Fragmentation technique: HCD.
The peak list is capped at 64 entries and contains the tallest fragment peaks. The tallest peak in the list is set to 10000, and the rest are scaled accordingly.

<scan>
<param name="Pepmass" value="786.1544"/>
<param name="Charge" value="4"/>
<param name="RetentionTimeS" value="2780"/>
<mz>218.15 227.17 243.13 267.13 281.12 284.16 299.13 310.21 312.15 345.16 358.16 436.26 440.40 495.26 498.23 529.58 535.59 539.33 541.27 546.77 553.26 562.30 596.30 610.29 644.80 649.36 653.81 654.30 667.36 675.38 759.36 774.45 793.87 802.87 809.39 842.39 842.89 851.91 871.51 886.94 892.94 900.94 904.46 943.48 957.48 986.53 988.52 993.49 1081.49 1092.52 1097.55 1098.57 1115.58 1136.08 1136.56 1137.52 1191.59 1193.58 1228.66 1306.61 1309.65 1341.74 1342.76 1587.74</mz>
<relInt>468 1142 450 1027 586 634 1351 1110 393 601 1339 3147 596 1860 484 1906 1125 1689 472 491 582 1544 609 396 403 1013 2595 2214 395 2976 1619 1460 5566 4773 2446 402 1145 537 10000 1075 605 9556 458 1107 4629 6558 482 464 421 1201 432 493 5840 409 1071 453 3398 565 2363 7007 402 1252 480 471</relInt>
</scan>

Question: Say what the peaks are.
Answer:
218.15: y_2
562.30: y_5
675.38: y_6
774.45: y_7
871.51: y_8
436.26: y_8^2+
986.53: y_9
1115.58: y_10
1228.66: y_11
1341.74: y_12
809.39: b_7
1092.52: b_9
546.77: b_9^2+
1191.59: b_10
596.30: b_10^2+
1306.61: b_11
653.81: b_11^2+
759.36: b_13^2+
802.87: b_14^2+
535.59: b_14^3+
900.94: b_16^2+
957.48: b_17^2+
793.87: b_14-H2O^2+
842.39: b_15-H2O^2+
842.89: b_15-NH3^2+
227.17: internal LL
243.13: internal LE
281.12: internal PNS-H2O
284.16: internal SPV
299.13: internal PNS
310.21: internal PVL
312.15: internal VDP
345.16: internal LC[Carbamidomethyl]A
358.16: internal LED
495.26: internal PNSPV
498.23: internal PWVD

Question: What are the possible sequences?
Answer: LGSHREEPWVDPNSPVLLEDPVLC[Carbamidomethyl]ALAK [99%]

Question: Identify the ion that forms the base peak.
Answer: mz=871.51; ion=y_8; description=the last 8 residues (PVLCALAK), charge 1+

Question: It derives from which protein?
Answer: Aldo-keto reductase family 1 member C1 (AKR1C1, Q04828), residues 219 to 246; it is shared, with other genes numbering 1.